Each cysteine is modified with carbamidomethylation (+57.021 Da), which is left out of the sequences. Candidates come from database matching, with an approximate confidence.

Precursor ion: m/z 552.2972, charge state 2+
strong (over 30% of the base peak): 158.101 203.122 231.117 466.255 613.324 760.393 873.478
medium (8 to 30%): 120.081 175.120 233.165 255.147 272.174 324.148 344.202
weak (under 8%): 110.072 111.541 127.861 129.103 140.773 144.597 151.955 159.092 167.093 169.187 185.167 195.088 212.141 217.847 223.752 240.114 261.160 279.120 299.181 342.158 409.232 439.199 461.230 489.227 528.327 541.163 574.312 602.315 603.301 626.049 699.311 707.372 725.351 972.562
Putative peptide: MVIFFGHPR
Est. probability: 0.99
Lower-ranked matches: nothing close
Mods: none
Calculated monoisotopic mass: 1102.5746 Da
Intensity explained: 80%
Measured neutral mass: 1102.580 Da
Order not shown by the fragments: M1-V2
Ions assigned: y1 at 175.120, y2 at 272.174, y3 at 409.232, y4 at 466.255, y5 at 613.324, y6 at 760.393, y7 at 873.478, b2 at 231.117, b3 at 344.202, y2-NH3 at 255.147, a2 at 203.122, int GH-CO at 167.093, int GH at 195.088, int IF-CO at 233.165, int IF at 261.160, int FGH at 342.158, int FFGH at 489.227, Imm-H at 110.072, Imm-F at 120.081

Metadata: Species: Homo sapiens. Ions fragmented via HCD.